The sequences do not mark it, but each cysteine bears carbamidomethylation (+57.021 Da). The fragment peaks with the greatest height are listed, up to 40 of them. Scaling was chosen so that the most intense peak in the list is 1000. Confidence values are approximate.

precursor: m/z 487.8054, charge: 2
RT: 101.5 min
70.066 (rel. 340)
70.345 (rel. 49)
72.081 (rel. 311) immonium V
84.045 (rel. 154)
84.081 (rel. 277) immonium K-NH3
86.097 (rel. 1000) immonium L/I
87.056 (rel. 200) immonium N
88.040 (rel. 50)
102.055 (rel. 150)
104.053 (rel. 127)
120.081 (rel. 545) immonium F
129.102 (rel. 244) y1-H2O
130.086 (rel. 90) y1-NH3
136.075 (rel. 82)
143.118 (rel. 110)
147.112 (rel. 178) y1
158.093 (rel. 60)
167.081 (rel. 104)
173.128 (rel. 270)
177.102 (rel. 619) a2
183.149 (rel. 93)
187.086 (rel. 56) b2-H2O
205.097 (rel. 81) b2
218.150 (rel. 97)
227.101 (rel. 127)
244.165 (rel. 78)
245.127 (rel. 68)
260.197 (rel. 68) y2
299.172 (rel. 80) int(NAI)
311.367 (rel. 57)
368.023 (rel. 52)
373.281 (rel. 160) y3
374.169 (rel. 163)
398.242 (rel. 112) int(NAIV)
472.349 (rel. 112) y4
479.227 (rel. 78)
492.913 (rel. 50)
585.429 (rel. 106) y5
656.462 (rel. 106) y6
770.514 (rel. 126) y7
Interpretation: GFNAIVLLK, near certain, 99%
Modified residues: none; Molecular formula: C47H79N11O11; Calculated mass: 973.5961 Da; Precursor mass error: +0.2 ppm; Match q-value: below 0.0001; Protein's organism: Bacillus atrophaeus

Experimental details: Biological source: Bacillus atrophaeus ATCC 9372. Experimental condition: strain: ATCC 9372; material: spores; extract: SDS-PAGE single band, trypsin digest. The proteins were cleaved with trypsin. Data acquired on Q Exactive HF.